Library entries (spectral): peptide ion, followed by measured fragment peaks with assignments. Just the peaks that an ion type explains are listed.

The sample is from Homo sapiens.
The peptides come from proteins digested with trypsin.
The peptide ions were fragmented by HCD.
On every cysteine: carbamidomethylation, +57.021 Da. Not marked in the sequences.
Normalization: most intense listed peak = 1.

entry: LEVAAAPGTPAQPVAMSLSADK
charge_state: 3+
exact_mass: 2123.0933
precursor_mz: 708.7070
mz & abundance & assignment \\
101.071 & 0.195 & Q immonium \\
129.103 & 0.053 & y_1-H2O \\
141.102 & 0.085 & internal AP-CO \\
147.113 & 0.080 & y_1 \\
155.082 & 0.082 & internal PG \\
169.097 & 0.144 & internal AP \\
169.134 & 0.192 & internal PV-CO \\
171.113 & 0.075 & internal VA \\
197.129 & 0.134 & internal PV \\
201.124 & 0.056 & internal SL \\
214.119 & 0.074 & internal AAA \\
215.139 & 0.211 & a_2 \\
238.118 & 0.052 & internal PGT-H2O \\
242.150 & 0.101 & internal VAA \\
243.134 & 0.387 & b_2 \\
256.129 & 0.146 & internal PGT \\
268.166 & 0.095 & internal PVA \\
297.156 & 0.453 & internal PAQ \\
313.188 & 0.051 & internal VAAA \\
342.203 & 0.145 & b_3 \\
353.182 & 0.060 & internal PGTP \\
371.191 & 0.070 & internal EVAA \\
413.243 & 0.074 & b_4 \\
420.209 & 0.105 & y_4 \\
424.220 & 0.145 & internal PGTPA \\
484.277 & 0.120 & b_5 \\
509.766 & 0.201 & y_10++ \\
527.321 & 0.060 & a_6 \\
533.294 & 0.062 & y_5 \\
552.278 & 0.213 & internal PGTPAQ \\
555.315 & 0.189 & b_6 \\
564.792 & 0.098 & y_11-H2O++ \\
620.325 & 0.170 & y_6 \\
649.329 & 0.057 & y_13-NH3++ \\
657.841 & 0.130 & y_13++ \\
751.367 & 0.180 & y_7 \\
776.393 & 0.057 & y_16-H2O++ \\
785.402 & 0.197 & y_16++ \\
810.438 & 0.100 & b_9 \\
822.404 & 0.371 & y_8 \\
921.474 & 0.111 & y_9 \\
1018.525 & 1.000 & y_10 \\
1129.563 & 0.068 & y_11-NH3 \\
1146.587 & 0.055 & y_11 \\
1314.674 & 0.148 & y_13 \\
END
Assignment confidence: 0.99

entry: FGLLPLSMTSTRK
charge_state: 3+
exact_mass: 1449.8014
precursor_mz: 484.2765
mz & abundance & assignment \\
104.053 & 0.055 & M immonium \\
120.081 & 1.000 & F immonium \\
129.102 & 0.125 & y_1-H2O \\
130.086 & 0.069 & y_1-NH3 \\
143.118 & 0.246 & internal GL-CO \\
147.113 & 0.132 & y_1 \\
171.113 & 0.137 & internal GL \\
173.129 & 0.045 & internal LS-CO \\
177.102 & 0.097 & a_2 \\
183.150 & 0.284 & internal LP-CO \\
199.181 & 0.078 & internal LL-CO \\
201.124 & 0.098 & internal LS \\
205.097 & 0.158 & b_2 \\
211.144 & 0.156 & internal LP \\
227.176 & 0.037 & internal LL \\
280.166 & 0.041 & internal PLS-H2O \\
284.197 & 0.023 & internal GLL \\
298.176 & 0.050 & internal PLS \\
318.182 & 0.156 & b_3 \\
431.266 & 0.022 & b_4 \\
462.252 & 0.019 & y_8++ \\
491.294 & 0.069 & y_4 \\
501.774 & 0.076 & y_9-H2O++ \\
510.780 & 0.531 & y_9++ \\
558.312 & 0.021 & y_10-H2O++ \\
567.322 & 0.107 & y_10++ \\
592.345 & 0.186 & y_5 \\
723.382 & 0.114 & y_6 \\
810.415 & 0.401 & y_7 \\
923.498 & 0.109 & y_8 \\
1020.550 & 0.228 & y_9 \\
END
Assignment confidence: 0.99

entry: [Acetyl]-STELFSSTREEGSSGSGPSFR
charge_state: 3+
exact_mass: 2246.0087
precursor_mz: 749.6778
mz & abundance & assignment \\
120.081 & 0.265 & F immonium \\
145.061 & 0.030 & internal GS \\
175.119 & 0.226 & y_1 \\
185.093 & 0.036 & internal PS \\
187.072 & 0.031 & internal EG \\
203.103 & 0.044 & a_2 \\
213.087 & 0.544 & b_2-H2O \\
215.139 & 0.036 & internal EL-CO \\
231.098 & 0.322 & b_2 \\
243.134 & 0.029 & internal EL \\
332.145 & 0.046 & a_3 \\
342.130 & 0.579 & b_3-H2O \\
344.185 & 0.035 & internal TEL \\
360.140 & 1.000 & b_3 \\
445.231 & 0.032 & a_4 \\
473.226 & 0.463 & b_4 \\
506.277 & 0.122 & y_4 \\
563.296 & 0.233 & y_5 \\
620.299 & 0.153 & b_5 \\
650.328 & 0.159 & y_6 \\
690.310 & 0.039 & y_7-NH3 \\
707.350 & 0.332 & y_7 \\
794.379 & 0.166 & y_8 \\
814.369 & 0.057 & y_16++ \\
877.382 & 0.033 & b_8-H2O \\
881.413 & 0.043 & y_9 \\
887.906 & 0.260 & y_17++ \\
938.431 & 0.207 & y_10 \\
944.443 & 0.110 & y_18++ \\
1051.516 & 0.050 & b_9 \\
1067.481 & 0.051 & y_11 \\
1196.512 & 0.036 & y_12 \\
1309.601 & 0.058 & b_11 \\
1838.782 & 0.041 & b_18 \\
END
Assignment confidence: 0.99

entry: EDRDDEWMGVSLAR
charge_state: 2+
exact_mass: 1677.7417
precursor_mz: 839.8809
mz & abundance & assignment \\
158.093 & 0.010 & y_1-NH3 \\
159.092 & 0.011 & W immonium \\
175.119 & 0.124 & y_1 \\
229.129 & 0.029 & y_2-NH3 \\
401.178 & 0.054 & b_3 \\
429.247 & 0.021 & y_4-NH3 \\
446.273 & 0.027 & y_4 \\
516.208 & 0.066 & b_4 \\
602.363 & 0.062 & y_6 \\
631.234 & 0.204 & b_5 \\
717.847 & 0.271 & y_12++ \\
733.403 & 0.025 & y_7 \\
760.278 & 0.087 & b_6 \\
775.356 & 0.266 & y_13++ \\
830.876 & 1.000 & p-H2O++ \\
919.481 & 0.098 & y_8 \\
1048.528 & 0.176 & y_9 \\
1163.556 & 0.063 & y_10 \\
1260.561 & 0.019 & y_11-H2O \\
1278.584 & 0.048 & y_11 \\
1504.636 & 0.028 & b_13 \\
END
Assignment confidence: 0.99